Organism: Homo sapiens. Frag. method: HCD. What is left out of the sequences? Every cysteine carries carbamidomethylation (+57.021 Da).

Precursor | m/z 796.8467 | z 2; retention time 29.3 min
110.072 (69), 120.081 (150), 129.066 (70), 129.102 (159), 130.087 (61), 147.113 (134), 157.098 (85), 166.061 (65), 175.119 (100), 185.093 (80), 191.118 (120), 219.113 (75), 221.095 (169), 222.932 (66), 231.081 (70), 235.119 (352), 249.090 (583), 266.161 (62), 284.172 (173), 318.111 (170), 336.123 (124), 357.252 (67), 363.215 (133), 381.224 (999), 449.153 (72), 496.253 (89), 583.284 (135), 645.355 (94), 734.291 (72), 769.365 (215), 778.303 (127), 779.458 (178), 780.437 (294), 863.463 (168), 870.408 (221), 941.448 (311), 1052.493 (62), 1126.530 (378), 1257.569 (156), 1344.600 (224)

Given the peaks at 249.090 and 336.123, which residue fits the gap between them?
gap=87.033; residue=serine (S); residue mass=87.032

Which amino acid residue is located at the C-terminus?
Lysine [K].

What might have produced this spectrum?
M[Oxidation]TSMGQATWSDPHK, firm, 99%

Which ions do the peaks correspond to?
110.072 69 Imm-H
120.081 150 none
129.066 70 none
129.102 159 y1-H2O
130.087 61 y1-NH3
147.113 134 y1
157.098 85 none
166.061 65 none
175.119 100 none
185.093 80 b2-CH4SO
191.118 120 none
219.113 75 none
221.095 169 a2
222.932 66 none
231.081 70 b2-H2O
235.119 352 internal PH
249.090 583 b2
266.161 62 y2-H2O
284.172 173 y2
318.111 170 b3-H2O
336.123 124 b3
357.252 67 none
363.215 133 y3-H2O
381.224 999 y3
449.153 72 b4-H2O
496.253 89 y4
583.284 135 y5
645.355 94 none
734.291 72 none
769.365 215 y6
778.303 127 none
779.458 178 none
780.437 294 none
863.463 168 none
870.408 221 y7
941.448 311 y8
1052.493 62 none
1126.530 378 y10
1257.569 156 y11
1344.600 224 y12